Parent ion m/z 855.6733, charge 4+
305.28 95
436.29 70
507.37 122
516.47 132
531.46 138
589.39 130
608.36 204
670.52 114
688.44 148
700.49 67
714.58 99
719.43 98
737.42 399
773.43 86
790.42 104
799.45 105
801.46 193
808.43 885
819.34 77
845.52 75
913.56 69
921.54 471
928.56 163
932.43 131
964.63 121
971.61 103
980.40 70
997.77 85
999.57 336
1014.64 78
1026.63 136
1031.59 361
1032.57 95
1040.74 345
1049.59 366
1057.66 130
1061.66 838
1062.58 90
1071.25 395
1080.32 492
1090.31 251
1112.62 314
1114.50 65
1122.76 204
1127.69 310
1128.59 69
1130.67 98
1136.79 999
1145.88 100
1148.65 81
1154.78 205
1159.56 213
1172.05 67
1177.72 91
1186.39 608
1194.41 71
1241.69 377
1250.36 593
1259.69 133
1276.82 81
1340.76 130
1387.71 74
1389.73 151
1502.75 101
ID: AKDILEEEAIEVSEDDRDTLVQIAETAMTGK
Confidence: 0.99
Molecular formula: C143H239N37O57S
Share of listed intensity explained: 68%
Bond coverage: 18 of 30
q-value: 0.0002
Precursor neutral mass: 3418.664 Da
Stretches of unproven order: A1-E6, E14-T19, T29-K31
Peaks accounted for:
- y3, 305.28
- y4, 436.29
- y5, 507.37
- y6, 608.36
- b6, 670.52
- b13++, 714.58
- y7-H2O, 719.43
- y7, 737.42
- y8-H2O, 790.42
- b7, 799.45
- y8, 808.43
- y9, 921.54
- b8, 928.56
- a9, 971.61
- b9, 999.57
- y10-H2O or y19-H2O++, 1031.59
- y19++, 1040.74
- y10, 1049.59
- b19-H2O++, 1071.25
- b19++, 1080.32
- y20++, 1090.31
- b10, 1112.62
- b20-H2O++, 1127.69
- y11-H2O, 1130.67
- b20++, 1136.79
- y11, 1148.65
- y21++, 1154.78
- b21++, 1186.39
- b11, 1241.69
- b22++, 1250.36
- b12, 1340.76

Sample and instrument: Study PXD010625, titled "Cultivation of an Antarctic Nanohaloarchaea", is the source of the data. Recorded for this sample: run type: fraction series; organism: Candidatus Nanohaloarchaeum antarcticus with Halorubrum lacusprofundi (enrichment co-culture); material: cells (whole cell protein extract); extract: SDS-PAGE gel slice, in-gel trypsin digest; fraction: gel slice 52-95 kDa. Protein digestion was performed with trypsin. Data were collected on Orbitrap Fusion Lumos. Fragments were measured at unit resolution, so match them within 0.5 m/z.